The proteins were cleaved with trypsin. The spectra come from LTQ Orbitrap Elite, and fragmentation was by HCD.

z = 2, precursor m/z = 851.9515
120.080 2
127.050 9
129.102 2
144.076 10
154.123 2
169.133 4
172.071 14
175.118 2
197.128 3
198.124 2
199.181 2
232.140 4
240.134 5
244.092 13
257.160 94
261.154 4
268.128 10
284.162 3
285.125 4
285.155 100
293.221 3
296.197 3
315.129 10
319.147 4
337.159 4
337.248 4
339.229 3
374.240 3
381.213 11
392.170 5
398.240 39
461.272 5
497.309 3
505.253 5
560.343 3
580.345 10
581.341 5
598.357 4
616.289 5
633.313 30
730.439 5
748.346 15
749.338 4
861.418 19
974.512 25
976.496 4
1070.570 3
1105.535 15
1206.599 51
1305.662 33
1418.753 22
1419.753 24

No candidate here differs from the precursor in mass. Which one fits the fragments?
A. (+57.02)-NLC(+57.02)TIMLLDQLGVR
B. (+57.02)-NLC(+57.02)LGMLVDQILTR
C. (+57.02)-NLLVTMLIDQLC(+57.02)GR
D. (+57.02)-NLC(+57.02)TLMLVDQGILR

C ((+57.02)-NLLVTMLIDQLC(+57.02)GR).

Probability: 85%
Annotated peaks:
285.155  b2
257.160  a2
1206.599  y10
398.240  b3
1305.662  y11
633.313  y5
974.512  y8
1419.753  y12 isotope
1418.753  y12
861.418  y7
1105.535  y9
748.346  y6
172.071  b1
244.092  int DQ
381.213  b3-NH3
580.345  b5-H2O
144.076  a1
268.128  b2-NH3
616.289  y5-NH3
392.170  y3
505.253  y4
598.357  b5
232.140  y2
497.309  b4
175.118  y1